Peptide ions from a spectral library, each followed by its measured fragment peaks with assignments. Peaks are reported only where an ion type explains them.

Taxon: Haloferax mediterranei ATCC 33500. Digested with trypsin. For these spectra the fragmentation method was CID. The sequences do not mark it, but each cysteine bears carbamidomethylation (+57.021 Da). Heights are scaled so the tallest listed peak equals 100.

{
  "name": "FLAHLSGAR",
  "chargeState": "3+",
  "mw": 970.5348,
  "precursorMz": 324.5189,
  "peak_mz": [86.09,110.07,120.08,175.12,209.10,233.16,261.16,303.17,320.68,347.19,356.20,390.21,403.73,412.74,503.29,582.35,640.35],
  "y": [41.02,11.60,100.00,4.00,29.08,13.17,9.22,7.50,33.40,12.22,50.73,30.98,7.20,63.13,20.96,4.27,3.99],
  "label": ["immonium L/I","immonium H","immonium F","y1","int AH","a2","b2","y3","y6^2","y7-H2O^2","y7^2","y4","y8-H2O^2","y8^2","y5","b5","y6"]
}
Certainty: almost certain